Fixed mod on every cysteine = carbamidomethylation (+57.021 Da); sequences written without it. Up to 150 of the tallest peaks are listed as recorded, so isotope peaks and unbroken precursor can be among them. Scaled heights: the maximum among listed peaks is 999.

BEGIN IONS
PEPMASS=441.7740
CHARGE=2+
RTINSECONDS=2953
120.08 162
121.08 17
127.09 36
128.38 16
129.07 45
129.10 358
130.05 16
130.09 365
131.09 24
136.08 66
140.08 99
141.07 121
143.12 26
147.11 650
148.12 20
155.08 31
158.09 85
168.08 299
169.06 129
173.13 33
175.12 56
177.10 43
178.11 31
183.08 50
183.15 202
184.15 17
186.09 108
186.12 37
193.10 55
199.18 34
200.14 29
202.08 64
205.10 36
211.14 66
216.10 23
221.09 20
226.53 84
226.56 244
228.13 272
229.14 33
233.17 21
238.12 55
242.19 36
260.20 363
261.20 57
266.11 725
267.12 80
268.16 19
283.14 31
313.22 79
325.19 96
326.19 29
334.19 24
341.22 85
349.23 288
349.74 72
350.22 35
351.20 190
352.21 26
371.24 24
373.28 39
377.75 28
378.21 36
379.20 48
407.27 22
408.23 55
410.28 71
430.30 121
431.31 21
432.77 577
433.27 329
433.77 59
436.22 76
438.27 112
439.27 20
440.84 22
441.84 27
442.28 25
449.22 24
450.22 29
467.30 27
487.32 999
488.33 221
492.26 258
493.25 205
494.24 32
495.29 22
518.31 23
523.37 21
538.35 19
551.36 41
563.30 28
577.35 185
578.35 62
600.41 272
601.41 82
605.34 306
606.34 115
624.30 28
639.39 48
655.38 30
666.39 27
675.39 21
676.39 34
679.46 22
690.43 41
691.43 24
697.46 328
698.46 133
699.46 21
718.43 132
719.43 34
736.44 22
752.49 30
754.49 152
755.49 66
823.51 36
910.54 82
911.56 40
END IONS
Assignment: QGPLGGILK
Probability: 0.99
Competing matches: none close
Chemical formula: C40H71N11O11 | Monoisotopic mass: 881.5335 Da | Bond coverage: 8 of 8 | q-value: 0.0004 | Source protein: cytochrome-b5 reductase (FOMPIDRAFT_161535, S8E7L5) | Protein positions: 325-333 | Order taken from the database: none
Peak identities:
127.09  int GP-CO
129.10  y1-H2O
130.09  y1-NH3
131.09  y1-NH3 iso1
147.11  y1
148.12  y1 iso1
155.08  int GP
158.09  a2
168.08  b2-H2O
169.06  b2-NH3
183.15  int PL-CO
184.15  int PL-CO iso1
186.09  b2
211.14  int PL
228.13  int LGG
229.14  int LGG iso1
242.19  y2-H2O
260.20  y2
261.20  y2 iso1
266.11  b3-NH3
267.12  b3-NH3 iso1
268.16  int GPL
283.14  b3
325.19  int GPLG
326.19  int GPLG iso1
341.22  int LGGI
349.23  y7²⁺
349.74  y7²⁺ iso1
373.28  y3
377.75  y8²⁺
378.21  b4-H2O
379.20  b4-NH3
430.30  y4
432.77  p-H2O²⁺
433.27  p-H2O²⁺ iso1
436.22  b5-NH3
438.27  int PLGGI
439.27  int PLGGI iso1
487.32  y5
488.33  y5 iso1
492.26  b6-H2O
493.25  b6-NH3
551.36  int PLGGIL
600.41  y6
601.41  y6 iso1
605.34  b7-H2O
606.34  b7-H2O iso1
697.46  y7
698.46  y7 iso1
718.43  b8-H2O
719.43  b8-H2O iso1
736.44  b8
754.49  y8
755.49  y8 iso1

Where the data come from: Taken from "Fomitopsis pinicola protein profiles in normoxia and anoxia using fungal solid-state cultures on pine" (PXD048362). Organism of origin: Fomitopsis pinicola. Digestion: trypsin. What were the spectra measured on? Orbitrap Exploris 480.